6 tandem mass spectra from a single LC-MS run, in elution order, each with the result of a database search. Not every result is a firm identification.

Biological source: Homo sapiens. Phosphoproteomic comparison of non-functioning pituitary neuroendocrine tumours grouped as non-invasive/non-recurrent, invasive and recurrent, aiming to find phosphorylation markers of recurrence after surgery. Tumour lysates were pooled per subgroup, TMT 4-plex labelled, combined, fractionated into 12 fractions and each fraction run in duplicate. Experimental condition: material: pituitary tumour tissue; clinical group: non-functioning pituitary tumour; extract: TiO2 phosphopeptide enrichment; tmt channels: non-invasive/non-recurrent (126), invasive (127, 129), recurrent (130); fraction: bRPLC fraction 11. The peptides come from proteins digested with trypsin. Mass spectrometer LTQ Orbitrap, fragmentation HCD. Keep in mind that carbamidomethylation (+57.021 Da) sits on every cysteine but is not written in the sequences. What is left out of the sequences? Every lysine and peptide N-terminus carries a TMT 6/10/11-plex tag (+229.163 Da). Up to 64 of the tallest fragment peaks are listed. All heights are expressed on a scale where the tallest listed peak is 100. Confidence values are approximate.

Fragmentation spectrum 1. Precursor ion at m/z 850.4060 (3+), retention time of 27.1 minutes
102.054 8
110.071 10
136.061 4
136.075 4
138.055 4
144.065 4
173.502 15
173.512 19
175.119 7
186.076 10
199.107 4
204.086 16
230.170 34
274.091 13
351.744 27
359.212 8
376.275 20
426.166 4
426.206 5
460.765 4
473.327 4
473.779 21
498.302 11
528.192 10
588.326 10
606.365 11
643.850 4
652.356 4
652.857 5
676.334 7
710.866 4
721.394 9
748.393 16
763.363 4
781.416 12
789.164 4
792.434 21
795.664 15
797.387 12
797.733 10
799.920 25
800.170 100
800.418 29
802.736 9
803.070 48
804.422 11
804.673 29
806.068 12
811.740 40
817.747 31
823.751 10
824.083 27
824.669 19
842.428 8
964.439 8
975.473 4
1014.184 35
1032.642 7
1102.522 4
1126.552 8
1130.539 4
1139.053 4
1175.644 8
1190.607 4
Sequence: ESTESSNTT[Phospho]IEDEDVKAR
Confidence: 45%
Lower-ranked matches: ESTESSNT[Phospho]TIEDEDVKAR, probability 30%; ESTESS[Phospho]NTTIEDEDVKAR, probability 10%
The peaks do not settle the modification site.
Fragment assignments (best match): {"imm E": 102.054, "y1": 175.119, "tag ion": 230.170, "y4(2+)": 351.744, "b1": 359.212, "y6(2+)": 473.779, "y9(2+)": 652.356, "y9(2+)+i": 652.857, "b4": 676.334, "b5": 763.363, "parent-H3PO4(3+)": 817.747, "b7": 964.439, "b17-H3PO4(2+)": 1139.053}

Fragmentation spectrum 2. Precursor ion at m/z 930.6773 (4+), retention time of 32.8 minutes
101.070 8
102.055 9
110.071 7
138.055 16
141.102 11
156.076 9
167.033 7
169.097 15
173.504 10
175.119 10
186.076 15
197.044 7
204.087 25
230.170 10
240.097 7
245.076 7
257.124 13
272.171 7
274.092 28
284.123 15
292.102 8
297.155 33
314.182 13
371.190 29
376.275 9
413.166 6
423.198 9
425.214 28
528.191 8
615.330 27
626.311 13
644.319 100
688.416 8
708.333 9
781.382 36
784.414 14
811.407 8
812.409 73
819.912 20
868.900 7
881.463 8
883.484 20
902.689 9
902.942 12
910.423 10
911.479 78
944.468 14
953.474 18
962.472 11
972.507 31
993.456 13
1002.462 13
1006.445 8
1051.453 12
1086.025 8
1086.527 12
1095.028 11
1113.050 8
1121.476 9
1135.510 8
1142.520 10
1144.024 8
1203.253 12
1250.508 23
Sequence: GGQGDPAVPAQQPADPST[Phospho]PERQSS[Phospho]PSGSEQLVR
Confidence: 70%
Lower-ranked matches: GGQGDPAVPAQQPADPST[Phospho]PERQS[Phospho]SPSGSEQLVR, probability 15%
The peaks do not settle the modification site.
Fragment assignments (best match): {"imm Q": 101.070, "imm E": 102.055, "y1": 175.119, "tag ion": 230.170, "int DPA": 284.123, "int PAQ": 297.155, "int EQL": 371.190, "int PAQQ": 425.214, "b5-H2O": 626.311, "b5": 644.319, "a7": 784.414, "b7": 812.409, "y15-H3PO4(2+)": 819.912, "y15(2+)": 868.900, "a8": 883.484, "y16-H3PO4(2+)": 910.423, "b8": 911.479, "y9": 972.507, "y18-H3PO4(2+)": 1002.462, "y18(2+)": 1051.453, "y21-H3PO4(2+)": 1144.024}

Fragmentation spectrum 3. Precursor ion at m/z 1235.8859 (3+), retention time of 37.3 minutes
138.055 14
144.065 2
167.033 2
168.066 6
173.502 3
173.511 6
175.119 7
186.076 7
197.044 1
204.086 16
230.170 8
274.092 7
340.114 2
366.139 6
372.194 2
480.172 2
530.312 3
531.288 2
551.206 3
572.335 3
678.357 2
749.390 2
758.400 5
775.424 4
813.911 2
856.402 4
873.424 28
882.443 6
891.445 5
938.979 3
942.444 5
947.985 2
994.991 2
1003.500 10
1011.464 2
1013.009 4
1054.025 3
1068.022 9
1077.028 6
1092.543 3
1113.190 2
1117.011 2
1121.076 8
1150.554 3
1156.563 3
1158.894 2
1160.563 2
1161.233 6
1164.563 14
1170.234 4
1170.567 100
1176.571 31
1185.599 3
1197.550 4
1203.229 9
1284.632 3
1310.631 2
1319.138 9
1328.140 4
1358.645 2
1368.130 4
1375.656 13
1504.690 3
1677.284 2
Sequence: GERGEDS[Phospho]S[Phospho]EEKHLEEPGETQNAFLNER
Confidence: 99%
Lower-ranked matches: -
Matched intensity: 26% | Backbone bonds with an ion: 13 of 26
Fragment assignments: {"y1": 175.119, "tag ion": 230.170, "y4": 531.288, "b3": 572.335, "y5": 678.357, "y6": 749.390, "b5": 758.400, "b6-NH3": 856.402, "b6": 873.424, "y16(2+)": 942.444, "y9": 1092.543, "b15-H3PO4(2+)": 1117.011, "y17(2+)": 1121.076, "y18(2+)": 1185.599, "parent-H3PO4(3+)": 1203.229, "y20-H3PO4(2+)": 1284.632, "y12-NH3": 1358.645, "y21-H3PO4(2+)": 1368.130, "y12": 1375.656, "y13": 1504.690}

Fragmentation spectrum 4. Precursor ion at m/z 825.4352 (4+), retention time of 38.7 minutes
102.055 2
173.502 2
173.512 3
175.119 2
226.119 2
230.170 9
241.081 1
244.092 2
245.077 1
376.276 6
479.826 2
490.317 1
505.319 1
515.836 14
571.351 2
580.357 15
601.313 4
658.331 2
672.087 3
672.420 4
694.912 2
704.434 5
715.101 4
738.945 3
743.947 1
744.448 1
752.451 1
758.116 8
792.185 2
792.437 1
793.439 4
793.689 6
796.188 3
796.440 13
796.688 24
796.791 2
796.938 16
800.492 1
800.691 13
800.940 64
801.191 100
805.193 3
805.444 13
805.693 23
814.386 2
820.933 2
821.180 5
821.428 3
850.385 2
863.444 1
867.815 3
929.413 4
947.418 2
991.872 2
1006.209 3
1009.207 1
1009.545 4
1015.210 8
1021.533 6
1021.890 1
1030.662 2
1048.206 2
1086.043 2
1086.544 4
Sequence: GNAEGS[Phospho]SDEEGKLVIDEPAKEK
Confidence: 55%
Lower-ranked matches: GNAEGSS[Phospho]DEEGKLVIDEPAKEK, probability 45%
The peaks do not settle the modification site.
Fragment assignments (best match): {"imm E": 102.055, "tag ion": 230.170, "y1": 376.276, "y2": 505.319, "y5(2+)": 515.836, "y6-H2O(2+)": 571.351, "y6(2+)": 580.357, "b4": 601.313, "b5": 658.331, "y12(3+)": 672.087, "y12(3+)+i": 672.420, "y13(3+)": 715.101, "y9(2+)": 743.947, "y9(2+)+i": 744.448, "y14(3+)": 758.116, "y10(2+)": 800.492, "parent-H3PO4(4+)": 800.940, "parent-H3PO4(4+)+i": 801.191, "b7-H3PO4": 814.386, "parent-H2O(4+)": 820.933, "parent-NH3(4+)": 821.180, "parent-NH3(4+)+i": 821.428, "b12(2+)": 850.385, "b8-H3PO4": 929.413, "b16-H3PO4(2+)": 1021.533, "y5": 1030.662, "b17-H3PO4(2+)": 1086.043, "b17-H3PO4(2+)+i": 1086.544}

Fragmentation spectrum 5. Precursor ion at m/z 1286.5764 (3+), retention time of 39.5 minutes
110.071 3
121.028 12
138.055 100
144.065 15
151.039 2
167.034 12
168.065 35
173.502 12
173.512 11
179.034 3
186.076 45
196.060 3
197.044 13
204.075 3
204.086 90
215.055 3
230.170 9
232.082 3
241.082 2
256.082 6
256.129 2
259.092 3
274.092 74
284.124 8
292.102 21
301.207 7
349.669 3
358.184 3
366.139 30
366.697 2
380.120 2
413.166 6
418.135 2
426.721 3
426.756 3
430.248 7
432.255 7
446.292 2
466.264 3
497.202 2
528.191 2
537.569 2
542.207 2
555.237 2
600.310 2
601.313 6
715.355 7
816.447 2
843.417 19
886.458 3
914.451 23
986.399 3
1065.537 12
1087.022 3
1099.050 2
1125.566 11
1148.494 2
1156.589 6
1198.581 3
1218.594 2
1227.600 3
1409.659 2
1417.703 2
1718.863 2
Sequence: AEGNNQAPGEEEEEEEEATNTHPPASLPS[Phospho]QK
Confidence: 35%
Lower-ranked matches: AEGNNQAPGEEEEEEEEATNTHPPAS[Phospho]LPSQK, probability 15%
The peaks do not settle the modification site.
Fragment assignments (best match): {"imm H": 110.071, "tag ion": 230.170, "b1": 301.207, "b2": 430.248, "b4": 601.313, "b5": 715.355, "b6": 843.417, "a7": 886.458, "b7": 914.451}

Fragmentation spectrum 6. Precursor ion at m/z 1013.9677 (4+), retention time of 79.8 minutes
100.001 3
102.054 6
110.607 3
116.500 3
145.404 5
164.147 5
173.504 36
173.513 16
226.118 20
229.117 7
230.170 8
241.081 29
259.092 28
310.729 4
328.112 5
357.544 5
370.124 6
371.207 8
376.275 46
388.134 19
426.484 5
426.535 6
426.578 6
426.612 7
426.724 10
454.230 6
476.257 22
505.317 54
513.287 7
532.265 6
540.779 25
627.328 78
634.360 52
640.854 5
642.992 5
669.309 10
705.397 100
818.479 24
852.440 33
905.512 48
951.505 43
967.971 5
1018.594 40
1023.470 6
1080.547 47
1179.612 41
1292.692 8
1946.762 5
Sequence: GPENPQVEVLS[Phospho]EEEGEEEEEEEDILSLAEEK
Confidence: 90%
Lower-ranked matches: -
Matched intensity: 78% | Backbone bonds with an ion: 14 of 30
Fragment assignments: {"imm E": 102.054, "int PQ": 226.118, "int VE": 229.117, "tag ion": 230.170, "int EE-H2O": 241.081, "int EE": 259.092, "int EEE-H2O": 370.124, "y1": 376.275, "int EEE": 388.134, "int PQVE": 454.230, "y2": 505.317, "b3": 513.287, "b4": 627.328, "y3": 634.360, "y4": 705.397, "y5": 818.479, "b6": 852.440, "y6": 905.512, "b7": 951.505, "y7": 1018.594, "b8": 1080.547, "b9": 1179.612, "b10": 1292.692}